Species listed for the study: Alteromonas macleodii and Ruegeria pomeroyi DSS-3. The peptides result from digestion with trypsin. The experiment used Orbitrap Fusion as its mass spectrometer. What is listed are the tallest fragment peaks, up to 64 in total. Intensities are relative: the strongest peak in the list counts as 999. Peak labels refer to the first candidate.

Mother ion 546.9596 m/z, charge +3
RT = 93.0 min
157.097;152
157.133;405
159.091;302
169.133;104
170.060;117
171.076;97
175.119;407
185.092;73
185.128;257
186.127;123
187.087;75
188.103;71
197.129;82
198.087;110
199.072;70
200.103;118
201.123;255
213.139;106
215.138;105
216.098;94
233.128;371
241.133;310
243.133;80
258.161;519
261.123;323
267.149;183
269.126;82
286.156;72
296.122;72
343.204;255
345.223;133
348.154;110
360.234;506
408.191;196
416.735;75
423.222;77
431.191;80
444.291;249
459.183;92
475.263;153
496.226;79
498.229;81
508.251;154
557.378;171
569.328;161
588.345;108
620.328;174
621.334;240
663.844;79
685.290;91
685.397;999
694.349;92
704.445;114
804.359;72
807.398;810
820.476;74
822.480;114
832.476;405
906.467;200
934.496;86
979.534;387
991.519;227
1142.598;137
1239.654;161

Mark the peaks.
157.097: internal SP-CO | 157.133: a2 | 175.119: y1 | 185.092: internal SP | 185.128: b2 | 188.103: internal QS-CO | 198.087: internal QS-H2O | 200.103: internal AQ | 216.098: internal QS | 233.128: internal PY-CO | 261.123: internal PY | 343.204: y6 2+ | 348.154: internal SPY | 360.234: y3 | 408.191: internal PYF | 416.735: y7 2+ | 475.263: y4 | 588.345: y5 | 620.328: y10 2+ | 663.844: y11 2+ | 685.397: y6 | 807.398: b7 | 979.534: y8 | 1142.598: y9 | 1239.654: y10

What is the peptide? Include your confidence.
* LAQSPYFFPLDKGR - very high

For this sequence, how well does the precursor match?
Taking 546.9595 as the calculated m/z, the error equals +0.2 ppm.